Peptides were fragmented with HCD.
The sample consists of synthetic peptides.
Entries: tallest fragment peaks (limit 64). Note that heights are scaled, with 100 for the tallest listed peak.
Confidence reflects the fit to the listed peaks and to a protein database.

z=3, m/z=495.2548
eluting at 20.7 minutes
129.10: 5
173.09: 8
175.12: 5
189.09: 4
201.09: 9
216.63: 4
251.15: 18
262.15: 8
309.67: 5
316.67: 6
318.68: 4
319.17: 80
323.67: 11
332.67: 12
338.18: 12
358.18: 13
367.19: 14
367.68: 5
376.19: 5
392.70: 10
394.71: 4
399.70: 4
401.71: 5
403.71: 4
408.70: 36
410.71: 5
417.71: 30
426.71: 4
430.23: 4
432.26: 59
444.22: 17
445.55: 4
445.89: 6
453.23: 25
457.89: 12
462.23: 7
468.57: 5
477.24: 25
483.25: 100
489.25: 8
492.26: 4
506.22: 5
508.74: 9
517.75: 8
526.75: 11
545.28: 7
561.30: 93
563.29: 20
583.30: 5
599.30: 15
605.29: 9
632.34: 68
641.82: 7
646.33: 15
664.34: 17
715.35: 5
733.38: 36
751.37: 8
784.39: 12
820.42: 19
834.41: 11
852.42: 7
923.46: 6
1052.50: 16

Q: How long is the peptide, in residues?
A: Number of residues: 15.

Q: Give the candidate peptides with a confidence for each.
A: LHSPGATSTAELGSR
Est. probability: 99%

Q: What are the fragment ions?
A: 561.30 [y5]; 319.17 [y3]; 632.34 [y6]; 432.26 [y4]; 733.38 [y7]; 417.71 [b9-H2O²⁺]; 453.23 [b10-H2O²⁺]; 563.29 [b6]; 820.42 [y8]; 251.15 [b2]; 664.34 [b7]; 1052.50 [b11]; 646.33 [b7-H2O]; 367.19 [b8-H2O²⁺]; 332.67 [b7²⁺]; 338.18 [b3]; 526.75 [b11²⁺]; 323.67 [b7-H2O²⁺]; 834.41 [b9-H2O]; 201.09 [AE internal]; 751.37 [b8]; 517.75 [b11-H2O²⁺]; 262.15 [y2]; 173.09 [AT internal]; 489.25 [precursor-H2O³⁺]; 852.42 [b9]; 462.23 [b10²⁺]; 545.28 [b6-H2O]; 923.46 [b10]; 316.67 [y6²⁺]; 376.19 [b8²⁺]; 401.71 [y8-H2O²⁺]; 410.71 [y8²⁺]; 175.12 [y1]; 583.30 [b12²⁺]; 492.26 [b5]; 189.09 [TS internal]; 426.71 [b9²⁺]; 216.63 [y4²⁺]